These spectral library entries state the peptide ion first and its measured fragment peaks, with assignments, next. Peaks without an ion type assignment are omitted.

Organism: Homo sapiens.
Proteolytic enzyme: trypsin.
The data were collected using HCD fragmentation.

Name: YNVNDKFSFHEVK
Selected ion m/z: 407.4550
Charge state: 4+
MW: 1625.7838
# Peak m/z	Height	ion
110.072	4	immonium H
120.081	9	immonium F
129.103	10	y1-H2O
130.087	4	y1-NH3
136.076	100	immonium Y
147.113	6	y1
186.124	23	internal NV-CO
214.119	7	internal NV
246.182	10	y2
250.119	4	a2
256.646	4	y4 2+
261.088	4	b2-NH3
278.115	8	b2
341.192	3	y8 3+
357.215	4	y3-H2O
373.696	4	y6 2+
375.227	3	y3
379.532	2	y9 3+
403.198	13	parent-NH3 4+
403.449	9	parent-NH3 4+ 13C
417.545	7	y10 3+
447.231	7	y7 2+
450.568	31	y11 3+
488.583	35	y12 3+
568.794	7	y9 2+
616.807	4	y10-H2O 2+
617.303	9	y10-NH3 2+
625.814	41	y10 2+
659.353	3	y5
675.347	7	y11 2+
746.386	5	y6
893.454	5	y7
Match confidence: 99%

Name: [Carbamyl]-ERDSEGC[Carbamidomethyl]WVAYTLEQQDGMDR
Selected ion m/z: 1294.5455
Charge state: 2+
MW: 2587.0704
# Peak m/z	Height	ion
175.119	27	y1
273.120	3	y2-NH3
290.146	1	y2
427.158	6	b3-NH3
444.183	9	b3
461.180	2	y4-NH3
478.208	68	y4
514.187	2	b4-NH3
576.208	2	y5-NH3
593.235	3	y5
643.230	5	b5-NH3
660.259	5	b5
700.255	2	b6-NH3
704.267	2	y6-NH3
717.277	2	b6
721.287	2	y6
832.326	2	y7-NH3
849.355	9	y7
860.285	2	b7-NH3
877.309	1	b7
978.395	4	y8
1046.364	1	b8-NH3
1091.474	3	y9
1134.464	2	a9
1145.429	3	b9-NH3
1162.458	4	b9
1192.524	7	y10
1208.518	8	y20 2+
1216.470	2	b10-NH3
1233.501	2	b10
1285.530	4	parent-H2O 2+
1286.030	100	parent-NH3 2+
1355.594	7	y11
1379.545	2	b11-NH3
1426.624	12	y12
1479.608	1	b12-H2O
1525.697	5	y13
1711.782	4	y14
1722.710	3	b14-NH3
1739.733	2	b14
1928.830	4	y16
1929.830	5	y16 13C
Match confidence: 99%

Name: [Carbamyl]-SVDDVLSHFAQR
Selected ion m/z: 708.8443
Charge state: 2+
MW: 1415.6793
# Peak m/z	Height	ion
212.103	20	b2-H2O
230.113	7	b2
303.176	9	y2
330.129	23	internal VDD
345.140	7	b3
373.191	6	y6 2+
374.214	18	y3
429.731	11	y7 2+
460.167	48	b4
479.265	11	y8 2+
521.282	30	y4
531.238	5	a5
536.779	19	y9 2+
559.235	23	b5
594.293	19	y10 2+
643.827	15	y11 2+
658.340	42	y5
672.313	5	b6
699.837	6	parent-H2O 2+
700.332	56	parent-NH3 2+
745.371	100	y6
858.457	87	y7
957.525	17	y8
1072.550	21	y9
1187.579	38	y10
Match confidence: 99%